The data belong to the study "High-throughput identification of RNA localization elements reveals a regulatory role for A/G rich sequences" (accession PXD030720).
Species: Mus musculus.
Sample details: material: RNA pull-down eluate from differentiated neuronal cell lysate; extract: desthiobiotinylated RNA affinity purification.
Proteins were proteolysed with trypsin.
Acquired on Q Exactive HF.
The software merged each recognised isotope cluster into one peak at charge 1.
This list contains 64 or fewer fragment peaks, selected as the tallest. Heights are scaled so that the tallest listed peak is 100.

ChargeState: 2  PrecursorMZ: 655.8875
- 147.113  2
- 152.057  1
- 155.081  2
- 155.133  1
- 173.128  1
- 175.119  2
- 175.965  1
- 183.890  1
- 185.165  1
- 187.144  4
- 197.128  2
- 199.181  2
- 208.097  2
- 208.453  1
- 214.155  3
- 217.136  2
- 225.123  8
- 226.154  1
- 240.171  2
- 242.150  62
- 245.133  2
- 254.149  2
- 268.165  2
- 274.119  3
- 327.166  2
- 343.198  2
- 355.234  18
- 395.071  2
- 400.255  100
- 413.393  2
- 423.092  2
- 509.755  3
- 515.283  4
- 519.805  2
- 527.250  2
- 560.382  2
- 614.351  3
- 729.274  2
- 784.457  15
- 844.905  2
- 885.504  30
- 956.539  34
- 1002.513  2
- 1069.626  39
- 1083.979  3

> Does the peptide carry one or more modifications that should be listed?
None to report.

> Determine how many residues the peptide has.
13 residues.

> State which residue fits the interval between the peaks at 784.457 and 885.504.
Spacing 101.047 -> threonine (T), residue mass 101.048.

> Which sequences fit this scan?
LQLATGLVDPGVK (99%)

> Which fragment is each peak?
147.113 (y1); 155.081 (int. PG); 214.155 (a2); 225.123 (b2-NH3); 242.150 (b2); 254.149 (int. PGV); 343.198 (int. LATG); 355.234 (b3); 400.255 (y4); 515.283 (y5); 614.351 (y6); 784.457 (y8); 885.504 (y9); 956.539 (y10); 1069.626 (y11)

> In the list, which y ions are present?
y1, y4, y5, y6, y8, y9, y10 and y11.

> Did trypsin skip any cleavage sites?
Zero.

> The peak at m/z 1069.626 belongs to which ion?
It is y11 at m/z 1069.626: the last 11 residues (LATGLVDPGVK), charge 1+.

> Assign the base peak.
The ion y4 gives the peak at m/z 400.255; it corresponds to the last 4 residues (PGVK), charge 1+.